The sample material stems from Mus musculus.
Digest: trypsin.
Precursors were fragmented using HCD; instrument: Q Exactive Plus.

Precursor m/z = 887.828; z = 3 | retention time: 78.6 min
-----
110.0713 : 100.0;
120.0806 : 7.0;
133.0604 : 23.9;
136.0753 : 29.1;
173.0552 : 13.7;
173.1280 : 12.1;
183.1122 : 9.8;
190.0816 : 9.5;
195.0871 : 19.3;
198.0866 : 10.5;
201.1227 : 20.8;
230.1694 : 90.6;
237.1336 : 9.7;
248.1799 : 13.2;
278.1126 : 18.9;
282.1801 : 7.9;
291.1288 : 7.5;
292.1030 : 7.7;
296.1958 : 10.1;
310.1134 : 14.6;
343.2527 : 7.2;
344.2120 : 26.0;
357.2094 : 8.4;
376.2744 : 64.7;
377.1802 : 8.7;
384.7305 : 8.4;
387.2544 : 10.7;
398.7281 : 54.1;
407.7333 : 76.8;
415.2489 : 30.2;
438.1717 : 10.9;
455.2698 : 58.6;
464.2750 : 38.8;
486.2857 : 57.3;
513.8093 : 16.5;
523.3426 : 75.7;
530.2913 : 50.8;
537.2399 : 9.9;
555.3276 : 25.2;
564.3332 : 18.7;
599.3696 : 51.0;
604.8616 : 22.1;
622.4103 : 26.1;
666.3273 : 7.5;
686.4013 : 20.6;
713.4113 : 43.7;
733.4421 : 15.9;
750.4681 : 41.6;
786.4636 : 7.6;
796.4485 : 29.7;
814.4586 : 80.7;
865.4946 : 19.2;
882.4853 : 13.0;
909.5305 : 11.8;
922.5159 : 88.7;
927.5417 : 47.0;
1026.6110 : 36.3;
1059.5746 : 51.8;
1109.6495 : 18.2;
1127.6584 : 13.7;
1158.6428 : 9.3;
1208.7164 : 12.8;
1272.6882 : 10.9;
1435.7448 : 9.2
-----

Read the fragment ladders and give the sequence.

With a charge of 3+, the precursor at m/z 887.828 amounts to 2660.462 Da as a neutral molecule.

y ladder as read from the C-terminus, with water plus a proton (19.018) as the base:
y1 376.2744: +357.2566 = K(+229.16)
y2 523.3426: +147.0682 = F
y3 622.4103: +99.0677 = V
y4 750.4681: +128.0578 = Q
y5 865.4946: +115.0265 = D
y6 922.5159: +57.0213 = G
y7 1059.5746: +137.0587 = H
y8 1158.6428: +99.0682 = V
y9 1272.6882: +114.0454 = N
y10 1435.7448: +163.0566 = Y
From the last y ion to the whole peptide (MH+): 1225.72 = unidentified residues

In the b series, reading runs from the N-terminus and begins at a proton (1.007):
b1 344.2120: +343.2047 = N with the terminal +229.16
b2 415.2489: +71.0369 = A
b3 486.2857: +71.0368 = A
b4 599.3696: +113.0839 = L/I
b5 713.4113: +114.0417 = N
b6 814.4586: +101.0473 = T
b7 927.5417: +113.0831 = L/I
b8 1026.6110: +99.0693 = V
b9 1127.6584: +101.0474 = T

Between the cleavages of b 1127.6584 and y 1435.7448, by the precursor mass: 99.07 = V

The sequence assigned to this spectrum is [TMT6plex]-NAALNTIVTVYNVHGDQVFK[TMT6plex], and its computed mass is 2660.469 Da. Telling L from I takes more than these masses.

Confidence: near certain
What each peak is: 110.0713 [Imm-H], 120.0806 [Imm-F], 136.0753 [Imm-Y], 173.0552 [internal GD], 173.1280 [internal VT-CO], 183.1122 [internal VT-H2O], 195.0871 [internal HG], 201.1227 [internal VT], 230.1694 [cleaved tag], 237.1336 [internal VH], 278.1126 [internal YN], 310.1134 [internal HGD], 344.2120 [b1], 376.2744 [y1], 377.1802 [internal VYN], 387.2544 [a2], 415.2489 [b2], 438.1717 [internal HGDQ], 486.2857 [b3], 523.3426 [y2], 530.2913 [y7²⁺], 599.3696 [b4], 622.4103 [y3], 713.4113 [b5], 733.4421 [y4-NH3], 750.4681 [y4], 786.4636 [a6], 796.4485 [b6-H2O], 814.4586 [b6], 865.4946 [y5], 909.5305 [b7-H2O], 922.5159 [y6], 927.5417 [b7], 1026.6110 [b8], 1059.5746 [y7], 1109.6495 [b9-H2O], 1127.6584 [b9], 1158.6428 [y8], 1208.7164 [b10-H2O], 1272.6882 [y9], 1435.7448 [y10]